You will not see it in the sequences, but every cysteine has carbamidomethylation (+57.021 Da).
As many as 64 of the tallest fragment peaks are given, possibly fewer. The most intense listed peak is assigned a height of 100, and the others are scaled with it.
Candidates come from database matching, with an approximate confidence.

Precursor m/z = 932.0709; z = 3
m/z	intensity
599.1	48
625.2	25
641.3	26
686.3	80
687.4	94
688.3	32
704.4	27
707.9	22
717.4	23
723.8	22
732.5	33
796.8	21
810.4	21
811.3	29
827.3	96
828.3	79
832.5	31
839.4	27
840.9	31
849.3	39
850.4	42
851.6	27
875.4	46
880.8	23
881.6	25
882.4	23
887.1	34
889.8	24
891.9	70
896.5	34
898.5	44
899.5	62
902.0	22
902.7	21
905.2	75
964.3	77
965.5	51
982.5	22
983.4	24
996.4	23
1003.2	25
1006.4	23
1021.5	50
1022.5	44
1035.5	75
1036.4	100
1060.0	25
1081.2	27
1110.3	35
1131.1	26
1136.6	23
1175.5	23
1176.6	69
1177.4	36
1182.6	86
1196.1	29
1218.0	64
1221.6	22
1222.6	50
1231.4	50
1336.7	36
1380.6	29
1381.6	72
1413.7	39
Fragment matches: 1021.5 = y9; 1136.6 = y10 +D; 1380.6 = y12 +PF; 1003.2 = y18^2+; 1060.0 = y19^2+ +I; 1110.3 = y20^2+ +T; 1196.1 = y22^2+ +GS(+27.99); 1231.4 = y23^2+ +A; 707.9 = b14^2+
Best match: M(+15.99)GQAGS(+27.99)TISNSHAQPFDFPDDSQNAK
Estimated confidence: 0.25
Runners-up: M(+15.99)GQAGST(+27.99)ISNSHAQPFDFPDDSQNAK (prob. 0.05); (+27.99)-M(+15.99)GQAGSTISNSHAQPFDFPDDSQNAK (prob. 0.05)
Measured neutral mass: 2793.191 Da

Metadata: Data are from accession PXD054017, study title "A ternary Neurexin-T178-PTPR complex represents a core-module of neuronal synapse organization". Species listed for the study: Mus musculus and Rattus norvegicus. The sample: material: brain membrane fraction; treatment: affinity purification with anti-NXPH3; method: Orbitrap Elite, CID top10. For digestion, trypsin was used. Fragmentation = CID. Fragments were measured at unit resolution, so match them within 0.5 m/z.